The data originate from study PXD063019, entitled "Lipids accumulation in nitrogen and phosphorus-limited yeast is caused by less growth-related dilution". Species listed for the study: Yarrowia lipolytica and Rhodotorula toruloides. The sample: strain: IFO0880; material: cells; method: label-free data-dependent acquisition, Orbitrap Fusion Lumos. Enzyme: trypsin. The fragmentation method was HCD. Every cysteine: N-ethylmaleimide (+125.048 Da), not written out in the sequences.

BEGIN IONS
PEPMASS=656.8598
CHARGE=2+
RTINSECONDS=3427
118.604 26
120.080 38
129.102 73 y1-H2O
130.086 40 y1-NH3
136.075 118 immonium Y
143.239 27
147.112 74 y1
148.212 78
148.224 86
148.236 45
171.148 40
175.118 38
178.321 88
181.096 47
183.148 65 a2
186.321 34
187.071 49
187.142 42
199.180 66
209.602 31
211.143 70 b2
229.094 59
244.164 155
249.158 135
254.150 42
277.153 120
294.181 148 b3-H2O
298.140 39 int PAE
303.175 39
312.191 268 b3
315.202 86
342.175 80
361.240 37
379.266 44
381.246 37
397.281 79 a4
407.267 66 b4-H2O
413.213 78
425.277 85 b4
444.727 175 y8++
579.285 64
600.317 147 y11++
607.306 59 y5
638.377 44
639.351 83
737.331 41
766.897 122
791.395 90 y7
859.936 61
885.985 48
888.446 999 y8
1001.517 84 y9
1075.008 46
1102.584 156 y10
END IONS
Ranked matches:
- LPTLPPSPAEYK: 99%
Mods: none
Elemental formula: C62H97N13O18
Calculated monoisotopic mass: 1311.7075 Da
Precursor error: -1.8 ppm
Bond coverage: 7 of 11
Order not fixed by the main ion series: P6-S7, P8-Y11